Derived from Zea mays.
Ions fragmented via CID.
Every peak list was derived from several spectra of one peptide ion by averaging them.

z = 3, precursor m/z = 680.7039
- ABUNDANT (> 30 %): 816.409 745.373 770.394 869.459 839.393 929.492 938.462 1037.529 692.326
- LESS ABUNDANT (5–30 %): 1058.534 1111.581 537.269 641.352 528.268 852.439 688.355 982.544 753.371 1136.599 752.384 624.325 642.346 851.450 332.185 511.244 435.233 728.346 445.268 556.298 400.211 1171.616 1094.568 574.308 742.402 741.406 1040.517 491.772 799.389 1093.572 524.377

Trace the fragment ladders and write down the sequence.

With m/z 680.7039 and charge 3+, the precursor has a neutral mass of 2039.090 Da.

y ladder as read from the C-terminus, with water plus a proton (19.018) as the base:
y(n) 332.185: +313.167 = a gap (residues unknown)
y(n) 445.268: +113.083 = L/I
y(n) 574.308: +129.040 = E
y(n) 688.355: +114.047 = N
y(n) 745.373: +57.018 = G
y(n) 816.409: +71.036 = A
y(n) 929.492: +113.083 = L/I
y(n) 1058.534: +129.042 = E
y(n) 1171.616: +113.082 = L/I
Taking the last y ion from MH+ leaves 868.48 = a gap (residues unknown)

b fragments, read from the N-terminus, starting with one proton (1.007):
b(n) 400.211: +399.204 = a gap (residues unknown)
b(n) 528.268: +128.057 = Q
b(n) 641.352: +113.084 = L/I
b(n) 770.394: +129.042 = E
b(n) 869.459: +99.065 = V
b(n) 982.544: +113.085 = L/I
b(n) 1111.581: +129.037 = E

These steps get as far as (399.204 Da)QLEVLELAGNEL(313.167 Da), leaving the gaps open. Leu and Ile weigh the same, so both are written L.

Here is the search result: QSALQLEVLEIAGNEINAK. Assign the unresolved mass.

QSAL accounts for the 399.204 gap (calc. 399.212).
NAK accounts for the 313.167 gap (calc. 313.175).
The whole peptide comes to 2039.090 Da, against 2039.090 measured.

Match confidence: 99%
Identified fragments:
332.19,y3
445.27,y4
574.31,y5
688.36,y6
745.37,y7
816.41,y8
929.49,y9
1058.53,y10
1171.62,y11
400.21,b4
528.27,b5
641.35,b6
770.39,b7
869.46,b8
982.54,b9
1111.58,b10
556.30,y5-H2O
728.35,y7-NH3
799.39,y8-NH3
1040.52,y10-H2O
511.24,b5-NH3
624.33,b6-NH3
752.38,b7-H2O
753.37,b7-NH3
851.45,b8-H2O
852.44,b8-NH3
1093.57,b10-H2O
1094.57,b10-NH3
742.40,a7
642.35,b6 13C